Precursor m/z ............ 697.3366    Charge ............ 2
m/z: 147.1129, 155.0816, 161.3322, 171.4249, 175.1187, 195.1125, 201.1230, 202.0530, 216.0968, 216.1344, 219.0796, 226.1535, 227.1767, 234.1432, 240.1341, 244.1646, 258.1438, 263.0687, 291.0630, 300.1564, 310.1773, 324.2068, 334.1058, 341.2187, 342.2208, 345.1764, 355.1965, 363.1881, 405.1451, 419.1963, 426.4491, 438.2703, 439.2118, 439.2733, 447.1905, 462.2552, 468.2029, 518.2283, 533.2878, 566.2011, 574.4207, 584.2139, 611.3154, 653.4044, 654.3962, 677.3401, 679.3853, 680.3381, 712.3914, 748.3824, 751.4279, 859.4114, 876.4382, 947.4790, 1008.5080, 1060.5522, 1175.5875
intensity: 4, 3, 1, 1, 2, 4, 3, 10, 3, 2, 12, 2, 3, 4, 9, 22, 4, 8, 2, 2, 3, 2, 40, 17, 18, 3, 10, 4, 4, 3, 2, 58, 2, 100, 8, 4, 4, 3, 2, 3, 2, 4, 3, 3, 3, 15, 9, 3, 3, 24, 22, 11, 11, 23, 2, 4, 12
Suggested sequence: AM[Oxidation]DLAQAGSAVESK (secure)
Modified residues: oxidation on M2
Bonds covered: 11 of 13
Order taken from the database: A1-M2, G8-S9
Fragment ions: 147.1129 = y1+, 155.0816 = b2-CH4SO+, 216.0968 = int(AGS), 216.1344 = y2-H2O+, 219.0796 = b2+, 234.1432 = y2+, 240.1341 = int(SAV-H2O), 258.1438 = int(SAV), 300.1564 = int(DLA), 334.1058 = b3+, 345.1764 = y3-H2O+, 363.1881 = y3+, 419.1963 = a4+, 447.1905 = b4+, 462.2552 = y4+, 518.2283 = b5+, 533.2878 = y5+, 677.3401 = y7+, 748.3824 = y8+, 859.4114 = y9-NH3+, 876.4382 = y9+, 947.4790 = y10+, 1060.5522 = y11+, 1175.5875 = y12+

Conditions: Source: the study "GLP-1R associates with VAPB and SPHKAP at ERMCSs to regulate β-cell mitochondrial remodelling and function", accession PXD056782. The origin of the sample is Rattus norvegicus. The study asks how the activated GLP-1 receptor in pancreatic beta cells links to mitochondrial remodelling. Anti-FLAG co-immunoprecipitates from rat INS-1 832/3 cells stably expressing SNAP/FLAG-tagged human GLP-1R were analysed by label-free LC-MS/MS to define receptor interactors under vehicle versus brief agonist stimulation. Proteins were subjected to digestion with trypsin. Spectra were acquired by HCD fragmentation; the instrument was Q Exactive.